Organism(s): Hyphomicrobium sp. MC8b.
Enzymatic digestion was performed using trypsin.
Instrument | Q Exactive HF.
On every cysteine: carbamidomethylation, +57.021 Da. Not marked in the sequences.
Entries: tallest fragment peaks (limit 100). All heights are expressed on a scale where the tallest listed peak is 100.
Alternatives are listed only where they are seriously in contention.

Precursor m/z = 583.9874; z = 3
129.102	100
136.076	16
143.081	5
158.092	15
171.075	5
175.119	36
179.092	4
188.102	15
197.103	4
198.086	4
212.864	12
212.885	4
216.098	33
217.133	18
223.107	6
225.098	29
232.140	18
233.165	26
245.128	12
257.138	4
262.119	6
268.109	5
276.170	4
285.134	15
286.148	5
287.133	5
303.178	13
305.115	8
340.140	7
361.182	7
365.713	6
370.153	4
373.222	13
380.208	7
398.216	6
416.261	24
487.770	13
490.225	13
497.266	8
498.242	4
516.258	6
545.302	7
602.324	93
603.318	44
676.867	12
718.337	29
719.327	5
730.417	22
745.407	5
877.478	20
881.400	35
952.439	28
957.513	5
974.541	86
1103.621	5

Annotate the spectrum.
y1 (175.12), y2 (232.14), y3 (303.18), y4 (416.26), y5 (545.30), y6 (602.32), y7 (730.42), y7^2 (365.71), y8 (877.48), y9 (974.54), y9^2 (487.77), y12^2 (676.87), y13^3 (497.27), b3 (398.22), b10^2 (603.32), y1-17 (158.09), y3-17 (286.15), y9-17 (957.51), b3-18 (380.21), a2 (233.17), int. HS-28 (197.10), int. PF-28 (217.13), int. HS (225.10), int. PF (245.13), int. FH-28 (257.14), int. FK (276.17), int. FH (285.13), int. KPF (373.22), int. HSYK (516.26), Imm-Y (136.08)

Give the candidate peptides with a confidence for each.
{"LFHSYKPFKGEIAGR": "very strong, 99%"}